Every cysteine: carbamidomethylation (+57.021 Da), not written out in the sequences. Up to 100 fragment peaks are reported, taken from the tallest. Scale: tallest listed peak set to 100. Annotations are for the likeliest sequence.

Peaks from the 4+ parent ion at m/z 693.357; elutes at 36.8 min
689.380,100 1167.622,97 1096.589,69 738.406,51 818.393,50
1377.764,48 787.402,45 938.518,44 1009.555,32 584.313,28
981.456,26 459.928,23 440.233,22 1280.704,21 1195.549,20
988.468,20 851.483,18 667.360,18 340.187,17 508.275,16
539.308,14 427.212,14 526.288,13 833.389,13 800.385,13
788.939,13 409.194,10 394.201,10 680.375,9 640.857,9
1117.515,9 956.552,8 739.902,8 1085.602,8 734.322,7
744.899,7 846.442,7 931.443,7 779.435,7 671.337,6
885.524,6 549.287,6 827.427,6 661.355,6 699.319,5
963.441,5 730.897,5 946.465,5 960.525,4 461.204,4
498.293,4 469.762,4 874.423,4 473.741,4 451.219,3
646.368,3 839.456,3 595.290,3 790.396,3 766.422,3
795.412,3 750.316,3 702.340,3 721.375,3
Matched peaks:
y4 440.233
y5 539.308
y6 667.360
y7 738.406
y8 851.483
y9 938.518
y9²⁺ 469.762
y10 1009.555
y11 1096.589
y12 1167.622
y12²⁺ 584.313
y13 1280.704
y13²⁺ 640.857
y14 1377.764
y14²⁺ 689.380
y14³⁺ 459.928
y15²⁺ 739.902
b3 340.187
b4 427.212
b5 526.288
b7 818.393
b8 981.456
b10 1195.549
y7-NH3 721.375
y14-H2O²⁺ 680.375
y15-H2O²⁺ 730.897
y16-H2O²⁺ 779.435
b5-H2O 508.275
b6-H2O 671.337
b7-H2O 800.385
b8-H2O 963.441
a5 498.293
a7 790.396
Suggested sequence: PIESVYEYVDPTPIASASIAQVHGAR
Estimated probability: 99%
PTMs: none
Formula: C124H192N32O40
Monoisotopic mass: 2769.3974 Da
Matched intensity: 78%
Bonds covered: 18 of 25
Order not fixed by the main ion series: P1-E3, Y6-E7, V9-D10, H23-R26

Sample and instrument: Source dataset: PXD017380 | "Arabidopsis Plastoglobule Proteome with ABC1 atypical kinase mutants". The specimen is from Arabidopsis thaliana. Sample conditions: strain: Col-0; time: 2.5 weeks growth; medium: soil, 16 hour photoperiod. Protein digestion was performed with trypsin. The instrument in this experiment was Q Exactive.